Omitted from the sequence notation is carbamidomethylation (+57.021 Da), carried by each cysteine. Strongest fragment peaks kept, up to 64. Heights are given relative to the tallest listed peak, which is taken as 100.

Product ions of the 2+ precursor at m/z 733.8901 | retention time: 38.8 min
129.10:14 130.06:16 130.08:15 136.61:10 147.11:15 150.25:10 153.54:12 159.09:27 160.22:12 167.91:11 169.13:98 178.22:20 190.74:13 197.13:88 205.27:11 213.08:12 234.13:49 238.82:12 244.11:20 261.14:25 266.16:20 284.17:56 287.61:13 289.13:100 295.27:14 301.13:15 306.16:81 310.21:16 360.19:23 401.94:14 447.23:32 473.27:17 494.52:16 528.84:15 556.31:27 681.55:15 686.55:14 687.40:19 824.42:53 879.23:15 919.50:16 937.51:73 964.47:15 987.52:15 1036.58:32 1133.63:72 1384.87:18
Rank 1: WFPVIYTLYHK
Confidence in the match: firm
Calculated mass: 1465.7758 Da; Error: -6.9 ppm; Intensity explained: 41%; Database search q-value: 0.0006; Protein: Transcriptional regulator, MarR family (Fjoh_4032, A5FCN1); Residues: 42-52; Measured neutral mass: 1465.766 Da; Residues the ladder does not order: W1-F2, Y6-L8
Peak identities:
y1-H2O	129.10
y1-NH3	130.08
y1	147.11
immonium W	159.09
y2-H2O	266.16
y2	284.17
a2	306.16
int PVI	310.21
y3	447.23
int PVIY	473.27
y6	824.42
y7-H2O	919.50
y7	937.51
y8	1036.58
y9	1133.63

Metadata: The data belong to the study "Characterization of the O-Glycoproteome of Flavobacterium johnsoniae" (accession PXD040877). Organism of origin: Flavobacterium johnsoniae UW101. Conditions of this sample: strain: UW101; material: soluble fraction; extract: SDS-PAGE gel bands, trypsin digest. Enzymatic digestion was performed using trypsin. Instrument for these spectra: Orbitrap Fusion Lumos.